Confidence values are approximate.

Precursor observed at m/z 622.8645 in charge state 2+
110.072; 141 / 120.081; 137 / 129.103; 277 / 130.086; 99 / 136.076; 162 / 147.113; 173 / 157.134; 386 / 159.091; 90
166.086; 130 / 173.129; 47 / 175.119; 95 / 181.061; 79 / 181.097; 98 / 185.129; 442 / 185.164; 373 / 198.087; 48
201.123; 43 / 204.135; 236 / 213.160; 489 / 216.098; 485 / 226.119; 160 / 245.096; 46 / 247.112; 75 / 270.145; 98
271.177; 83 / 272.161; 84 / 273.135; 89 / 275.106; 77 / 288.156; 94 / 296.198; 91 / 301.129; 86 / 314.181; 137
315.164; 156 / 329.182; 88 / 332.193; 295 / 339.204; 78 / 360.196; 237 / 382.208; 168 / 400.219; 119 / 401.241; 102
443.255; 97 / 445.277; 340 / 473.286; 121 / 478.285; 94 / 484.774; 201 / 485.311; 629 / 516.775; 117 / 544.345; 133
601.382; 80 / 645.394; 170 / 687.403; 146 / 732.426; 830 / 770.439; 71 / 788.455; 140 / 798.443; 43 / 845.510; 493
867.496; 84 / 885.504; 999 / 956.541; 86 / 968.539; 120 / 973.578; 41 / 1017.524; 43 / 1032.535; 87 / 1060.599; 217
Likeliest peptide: LASQISTVIQGK
Match confidence: near certain
Alternatives: none found
Formula: C54H97N15O18; Calculated monoisotopic mass: 1243.7136 Da; Precursor mass error: +0.7 ppm; Matched intensity: 45%; Cleavages seen: 10 of 11; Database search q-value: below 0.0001; Species: Solanum lycopersicum; Order not fixed by the main ion series: L1-A2
Assigned peaks:
- y1-H2O, 129.10
- y1-NH3, 130.09
- y1, 147.11
- a2, 157.13
- b2, 185.13
- y2, 204.14
- int. STV-H2O, 270.15
- b3, 272.16
- int. STV, 288.16
- y3-H2O, 314.18
- y3-NH3, 315.16
- int. SQI, 329.18
- y3, 332.19
- b4-H2O, 382.21
- b4, 400.22
- int. ISTV, 401.24
- y4, 445.28
- y9-H2O^2, 478.29
- y5, 544.35
- y6, 645.39
- y7, 732.43
- y8, 845.51
- y9-NH3, 956.54
- y10, 1060.60
Further peaks fit a co-eluting peptide: IVM[Oxidation]PTTTPQIK [z=2] - b2 213.16, b3 360.20, y4 485.31, y6 687.40, y7 788.46, y8 885.50, y9 1032.54

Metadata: The sample is from Solanum lycopersicum. Sample conditions: strain: Micro-Tom; material: stamens from 10 mm floral buds. Protein digestion was performed with trypsin. Instrument of acquisition: Q Exactive.